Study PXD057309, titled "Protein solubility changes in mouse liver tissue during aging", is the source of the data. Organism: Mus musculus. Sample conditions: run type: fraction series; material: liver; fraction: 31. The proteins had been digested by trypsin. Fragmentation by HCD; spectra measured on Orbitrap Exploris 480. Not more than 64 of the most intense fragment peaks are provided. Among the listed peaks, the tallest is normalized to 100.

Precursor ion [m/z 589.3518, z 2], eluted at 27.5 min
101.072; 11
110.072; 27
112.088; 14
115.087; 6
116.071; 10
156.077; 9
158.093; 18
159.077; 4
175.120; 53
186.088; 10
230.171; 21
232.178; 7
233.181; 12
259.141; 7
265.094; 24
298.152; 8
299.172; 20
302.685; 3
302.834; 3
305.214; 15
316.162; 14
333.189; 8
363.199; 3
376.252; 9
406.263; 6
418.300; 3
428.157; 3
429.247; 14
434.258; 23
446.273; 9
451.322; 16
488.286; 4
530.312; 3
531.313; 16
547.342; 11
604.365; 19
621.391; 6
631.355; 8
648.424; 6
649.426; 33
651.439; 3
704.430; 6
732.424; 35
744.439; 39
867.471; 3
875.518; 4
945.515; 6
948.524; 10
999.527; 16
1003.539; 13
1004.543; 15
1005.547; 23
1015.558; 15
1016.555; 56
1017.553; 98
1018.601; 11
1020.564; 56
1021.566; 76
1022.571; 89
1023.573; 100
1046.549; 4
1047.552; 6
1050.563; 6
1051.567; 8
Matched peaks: 175.120 y1 | 333.189 y3 | 446.273 y4 | 631.355 y6 | 744.439 y7 | 434.258 b1 | 547.342 b2 | 604.365 b3 | 732.424 b4 | 158.093 y1-NH3 | 259.141 y2-NH3 | 316.162 y3-NH3 | 429.247 y4-NH3 | 406.263 a1 | 704.430 a4 | 299.172 internal LGQ | 101.072 immonium Q | 112.088 immonium R-NH3 | 305.214 intact tag
Top candidate: (tmtpro)-ELGQIGTR
Conf.: 0.99
Calculated mass: 1176.6787 Da
Backbone bonds with an ion: 6 of 7
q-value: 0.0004
Species: Mus musculus
Observed mass: 1176.689 Da
Residues whose order the peaks leave open: G6-T7